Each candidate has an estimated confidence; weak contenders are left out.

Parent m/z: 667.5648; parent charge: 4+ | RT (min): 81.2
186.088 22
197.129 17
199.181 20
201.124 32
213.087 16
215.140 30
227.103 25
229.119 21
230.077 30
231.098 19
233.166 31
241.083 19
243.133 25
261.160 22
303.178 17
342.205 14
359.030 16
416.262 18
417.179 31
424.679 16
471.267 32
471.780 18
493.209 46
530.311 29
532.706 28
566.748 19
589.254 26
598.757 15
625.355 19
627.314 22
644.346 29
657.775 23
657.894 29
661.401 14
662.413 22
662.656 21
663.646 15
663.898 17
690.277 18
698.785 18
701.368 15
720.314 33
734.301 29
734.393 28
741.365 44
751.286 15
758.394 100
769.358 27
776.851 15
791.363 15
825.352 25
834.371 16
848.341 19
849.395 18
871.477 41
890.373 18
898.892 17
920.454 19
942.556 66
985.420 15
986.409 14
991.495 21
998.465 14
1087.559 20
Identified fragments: 303.178 (y2), 416.262 (y3), 530.311 (y4), 644.346 (y5), 758.394 (y6), 871.477 (y7), 1087.559 (y9), 849.395 (y15²⁺), 998.465 (y18²⁺), 186.088 (b2), 627.314 (y5-NH3), 741.365 (y6-NH3)
Proposed peptides:
1) NANDGISVAQTTEGALSEINNNLQR + a potassium ion in place of a proton (+37.956 Da) (site open) (prob. 0.40)
Measured neutral mass: 2666.230 Da

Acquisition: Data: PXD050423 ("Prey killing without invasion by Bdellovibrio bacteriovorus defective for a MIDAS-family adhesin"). Proteomics of empty E. coli prey bdelloplasts left after predation by a Bdellovibrio bacteriovorus mutant lacking the MIDAS adhesin gene bd0875. The aim was to show that predator proteins secreted during failed invasion remain in the dead prey. A single enriched sample was analysed. Conditions of this sample: organism: Escherichia coli prey with Bdellovibrio bacteriovorus predator; strain: B. bacteriovorus HD100 Δbd0875 on E. coli S17-1; material: empty bdelloplasts enriched by Percoll gradient; genotype: predator deletion of bd0875 (MIDAS adhesin). The digesting enzyme was trypsin. Measured on Q Exactive (HCD).